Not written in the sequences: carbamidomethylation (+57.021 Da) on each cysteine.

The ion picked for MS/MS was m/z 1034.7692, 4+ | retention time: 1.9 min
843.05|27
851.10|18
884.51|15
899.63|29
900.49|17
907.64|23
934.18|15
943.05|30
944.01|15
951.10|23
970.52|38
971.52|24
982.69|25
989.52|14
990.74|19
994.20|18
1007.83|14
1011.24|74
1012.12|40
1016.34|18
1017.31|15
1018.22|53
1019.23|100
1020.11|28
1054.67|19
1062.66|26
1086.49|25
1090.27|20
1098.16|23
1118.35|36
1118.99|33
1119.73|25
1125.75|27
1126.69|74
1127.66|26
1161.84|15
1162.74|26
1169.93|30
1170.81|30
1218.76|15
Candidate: LAVVSTANQDSPLM[+15.9949]GEAISGASGFPILGLDVWEHAYYLK
How sure: 90%
Error: -3.3 ppm
Bonds covered: 6 of 38
Observed mass: 4135.048 Da
Stretches of unproven order: L1-Q9, D10-S11, P12-A17, I18-S19, A21-S22, G23-K39
Peak labels: 1011.24 y17^2; 1090.27 y19^2; 1118.35 y20^2; 1218.76 y22^2; 884.51 b9; 1086.49 b11; 951.10 b19^2; 970.52 b20-H2O^2

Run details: Enzyme used for proteolysis: trypsin. Run on LTQ Orbitrap Velos. Low-resolution MS/MS; allow 0.5 m/z on fragment masses.